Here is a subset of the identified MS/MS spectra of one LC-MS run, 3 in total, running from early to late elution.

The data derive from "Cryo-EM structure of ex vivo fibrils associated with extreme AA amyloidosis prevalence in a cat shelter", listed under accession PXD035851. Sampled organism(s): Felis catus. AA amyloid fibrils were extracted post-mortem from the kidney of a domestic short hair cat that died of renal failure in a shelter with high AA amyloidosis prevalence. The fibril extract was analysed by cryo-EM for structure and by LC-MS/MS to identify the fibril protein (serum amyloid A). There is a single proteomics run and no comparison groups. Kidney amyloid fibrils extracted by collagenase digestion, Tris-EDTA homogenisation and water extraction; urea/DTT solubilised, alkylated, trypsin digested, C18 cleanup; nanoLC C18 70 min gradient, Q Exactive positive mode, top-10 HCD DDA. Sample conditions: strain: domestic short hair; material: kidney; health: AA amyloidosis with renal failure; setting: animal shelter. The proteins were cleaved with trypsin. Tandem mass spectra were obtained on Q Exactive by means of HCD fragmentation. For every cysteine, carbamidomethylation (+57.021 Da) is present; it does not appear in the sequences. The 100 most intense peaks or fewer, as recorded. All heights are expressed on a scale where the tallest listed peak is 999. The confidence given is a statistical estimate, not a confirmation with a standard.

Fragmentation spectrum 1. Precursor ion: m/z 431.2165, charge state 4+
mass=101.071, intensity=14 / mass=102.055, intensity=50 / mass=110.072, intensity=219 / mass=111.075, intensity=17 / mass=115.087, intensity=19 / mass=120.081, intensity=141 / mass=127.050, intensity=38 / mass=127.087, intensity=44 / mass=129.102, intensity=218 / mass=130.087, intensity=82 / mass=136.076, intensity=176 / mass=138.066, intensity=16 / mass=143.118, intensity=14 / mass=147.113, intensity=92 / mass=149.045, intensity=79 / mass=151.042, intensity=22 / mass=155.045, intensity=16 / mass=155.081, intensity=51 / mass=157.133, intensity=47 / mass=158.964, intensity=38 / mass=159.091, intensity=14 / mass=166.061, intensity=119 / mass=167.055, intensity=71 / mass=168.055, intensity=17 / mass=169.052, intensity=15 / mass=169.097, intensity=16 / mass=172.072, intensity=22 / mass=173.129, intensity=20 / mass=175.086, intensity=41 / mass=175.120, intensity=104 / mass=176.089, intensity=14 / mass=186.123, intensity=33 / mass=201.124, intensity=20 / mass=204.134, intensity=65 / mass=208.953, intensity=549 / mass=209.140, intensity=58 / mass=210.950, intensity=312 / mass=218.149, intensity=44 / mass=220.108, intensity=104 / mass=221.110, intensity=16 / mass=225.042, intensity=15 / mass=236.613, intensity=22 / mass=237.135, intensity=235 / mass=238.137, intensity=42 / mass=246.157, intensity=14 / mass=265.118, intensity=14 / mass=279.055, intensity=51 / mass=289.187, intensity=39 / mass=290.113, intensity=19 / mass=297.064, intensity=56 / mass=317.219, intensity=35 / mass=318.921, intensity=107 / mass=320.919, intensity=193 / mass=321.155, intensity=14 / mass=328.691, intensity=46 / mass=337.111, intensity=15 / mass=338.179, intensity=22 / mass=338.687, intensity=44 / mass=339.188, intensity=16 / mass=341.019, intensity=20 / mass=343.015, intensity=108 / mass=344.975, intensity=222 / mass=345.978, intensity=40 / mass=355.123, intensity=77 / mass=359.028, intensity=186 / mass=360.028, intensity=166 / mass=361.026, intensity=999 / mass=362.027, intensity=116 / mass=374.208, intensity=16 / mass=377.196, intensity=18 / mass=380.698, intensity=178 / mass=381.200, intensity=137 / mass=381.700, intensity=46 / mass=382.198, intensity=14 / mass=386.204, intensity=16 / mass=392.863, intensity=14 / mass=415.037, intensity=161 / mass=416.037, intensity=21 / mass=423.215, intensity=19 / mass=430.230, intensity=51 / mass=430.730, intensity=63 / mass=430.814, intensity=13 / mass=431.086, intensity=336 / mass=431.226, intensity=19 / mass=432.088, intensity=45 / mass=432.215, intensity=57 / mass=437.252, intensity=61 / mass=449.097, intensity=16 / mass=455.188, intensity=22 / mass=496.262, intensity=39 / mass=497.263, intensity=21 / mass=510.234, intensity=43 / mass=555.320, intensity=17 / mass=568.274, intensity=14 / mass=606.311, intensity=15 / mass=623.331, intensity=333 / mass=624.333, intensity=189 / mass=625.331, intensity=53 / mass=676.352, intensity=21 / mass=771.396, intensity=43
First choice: DGTHVVENVDTTHIGK, 0.90
PTMs: none
Monoisotopic mass: 1720.8380 Da
Share of listed intensity explained: 13%
Backbone bonds with an ion: 7 of 15
Source protein: Transglutaminase-like domain-containing protein (F13A1, A0ABI7ZQ87)
Observed mass: 1720.837 Da
Ions assigned: 110.072 (Imm-H) | 129.102 (y1-H2O) | 147.113 (y1) | 130.087 (y1-NH3) | 204.134 (y2) | 437.252 (y4-NH3) | 102.055 (Imm-E) | 328.691 (y6^2) | 510.234 (b5) | 771.396 (y7) | 317.219 (y3) | 186.123 (y2-H2O) | 377.196 (y7-H2O^2) | 555.320 (y5) | 111.075 (Imm-H+i) | 155.045 (b2-H2O) | 386.204 (y7^2)

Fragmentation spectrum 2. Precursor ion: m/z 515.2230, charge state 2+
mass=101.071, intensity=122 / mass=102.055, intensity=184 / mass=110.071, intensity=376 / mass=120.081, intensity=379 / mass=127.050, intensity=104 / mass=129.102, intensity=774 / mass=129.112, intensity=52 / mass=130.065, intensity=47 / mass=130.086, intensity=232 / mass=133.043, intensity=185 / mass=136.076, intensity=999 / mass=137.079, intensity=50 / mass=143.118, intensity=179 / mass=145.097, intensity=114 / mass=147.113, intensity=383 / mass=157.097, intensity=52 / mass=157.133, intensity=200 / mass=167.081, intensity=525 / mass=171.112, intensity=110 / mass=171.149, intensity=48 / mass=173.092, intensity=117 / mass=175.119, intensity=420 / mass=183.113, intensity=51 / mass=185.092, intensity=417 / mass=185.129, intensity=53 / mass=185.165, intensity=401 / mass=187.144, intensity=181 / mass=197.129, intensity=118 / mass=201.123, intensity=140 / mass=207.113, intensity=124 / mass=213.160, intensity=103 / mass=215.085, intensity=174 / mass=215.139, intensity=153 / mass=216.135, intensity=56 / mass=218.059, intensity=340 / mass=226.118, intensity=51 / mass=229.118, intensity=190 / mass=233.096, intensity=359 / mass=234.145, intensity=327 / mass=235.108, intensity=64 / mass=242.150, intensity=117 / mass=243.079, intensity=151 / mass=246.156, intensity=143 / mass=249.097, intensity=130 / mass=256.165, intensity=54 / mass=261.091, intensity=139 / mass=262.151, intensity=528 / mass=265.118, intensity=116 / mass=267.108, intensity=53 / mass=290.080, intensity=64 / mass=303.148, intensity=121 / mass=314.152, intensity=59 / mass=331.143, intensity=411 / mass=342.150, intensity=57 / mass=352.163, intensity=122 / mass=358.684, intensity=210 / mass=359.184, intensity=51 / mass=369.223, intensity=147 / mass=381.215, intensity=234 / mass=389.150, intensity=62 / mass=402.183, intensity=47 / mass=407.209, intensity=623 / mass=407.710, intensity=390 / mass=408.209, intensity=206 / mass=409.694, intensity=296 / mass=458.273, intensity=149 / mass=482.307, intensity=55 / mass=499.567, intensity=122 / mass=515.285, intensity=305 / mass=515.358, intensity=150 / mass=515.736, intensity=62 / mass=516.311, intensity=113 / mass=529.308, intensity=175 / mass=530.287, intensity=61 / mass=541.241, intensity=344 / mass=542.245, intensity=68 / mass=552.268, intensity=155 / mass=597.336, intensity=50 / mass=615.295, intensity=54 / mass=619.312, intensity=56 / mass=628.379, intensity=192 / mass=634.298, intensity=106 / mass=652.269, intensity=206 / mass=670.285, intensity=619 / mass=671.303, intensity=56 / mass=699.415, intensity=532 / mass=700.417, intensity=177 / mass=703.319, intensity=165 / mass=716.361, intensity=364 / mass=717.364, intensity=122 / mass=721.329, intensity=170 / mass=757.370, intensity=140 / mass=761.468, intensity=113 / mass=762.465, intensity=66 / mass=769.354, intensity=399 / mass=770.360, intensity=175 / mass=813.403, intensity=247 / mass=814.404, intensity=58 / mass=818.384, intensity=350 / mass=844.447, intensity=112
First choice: EMVECFSK, 0.99
PTMs: only the fixed ones
Monoisotopic mass: 1028.4307 Da
Share of listed intensity explained: 27%
Backbone bonds with an ion: 6 of 7
Source protein: Enoyl-CoA hydratase 1 (ECH1, A0ABI8AAK7)
Observed mass: 1028.431 Da
Ions assigned: 129.102 (y1-H2O) | 670.285 (y5) | 769.354 (y6) | 147.113 (y1) | 120.081 (Imm-F) | 233.096 (a2) | 541.241 (y4) | 234.145 (y2) | 381.215 (y3) | 130.086 (y1-NH3) | 652.269 (y5-H2O) | 133.043 (Imm-C(cam)) | 102.055 (a1) | 770.360 (y6+i) | 243.079 (b2-H2O) | 261.091 (b2) | 542.245 (y4+i) | 389.150 (internal-VEC) | 342.150 (b3-H2O) | 216.135 (y2-H2O)

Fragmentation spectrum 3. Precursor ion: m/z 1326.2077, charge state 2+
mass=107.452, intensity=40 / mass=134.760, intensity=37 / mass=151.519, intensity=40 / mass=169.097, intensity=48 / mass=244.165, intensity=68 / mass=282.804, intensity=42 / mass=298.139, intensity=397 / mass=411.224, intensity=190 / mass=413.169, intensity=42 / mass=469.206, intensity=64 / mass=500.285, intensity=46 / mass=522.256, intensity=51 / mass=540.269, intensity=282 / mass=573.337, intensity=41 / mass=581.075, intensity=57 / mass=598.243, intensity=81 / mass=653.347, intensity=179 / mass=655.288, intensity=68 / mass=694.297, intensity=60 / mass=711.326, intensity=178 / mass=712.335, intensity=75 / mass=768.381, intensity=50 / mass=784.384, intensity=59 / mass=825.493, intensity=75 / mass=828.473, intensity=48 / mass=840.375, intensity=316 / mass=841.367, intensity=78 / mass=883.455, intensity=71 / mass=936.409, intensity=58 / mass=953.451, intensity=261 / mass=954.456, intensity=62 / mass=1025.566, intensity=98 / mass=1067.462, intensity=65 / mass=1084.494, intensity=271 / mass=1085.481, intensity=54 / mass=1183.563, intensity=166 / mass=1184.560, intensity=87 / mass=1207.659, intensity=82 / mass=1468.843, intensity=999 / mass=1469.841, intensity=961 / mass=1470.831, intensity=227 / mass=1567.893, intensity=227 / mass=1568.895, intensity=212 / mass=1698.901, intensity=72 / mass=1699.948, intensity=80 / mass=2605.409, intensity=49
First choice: NADPAELELMVPSPVFILAAESLPK, 0.90
PTMs: none
Monoisotopic mass: 2650.3928 Da
Share of listed intensity explained: 79%
Backbone bonds with an ion: 9 of 24
Source protein: Collagen type VI alpha 3 chain (COL6A3, A0ABI7X184)
Observed mass: 2650.401 Da
Ions assigned: 1468.843 (y14) | 1469.841 (y14+i) | 298.139 (internal-PAE) | 840.375 (b8) | 540.269 (internal-PAELE) | 1084.494 (b10) | 953.451 (b9) | 1567.893 (y15) | 1568.895 (y15+i) | 411.224 (internal-PAEL) | 653.347 (internal-PAELEL) | 711.326 (b7) | 1183.563 (b11) | 1184.560 (b11+i) | 598.243 (b6) | 712.335 (b7+i) | 244.165 (y2) | 1067.462 (b10-NH3) | 469.206 (b5) | 954.456 (b9+i) | 694.297 (b7-NH3) | 936.409 (b9-NH3) | 828.473 (y8) | 169.097 (internal-PA)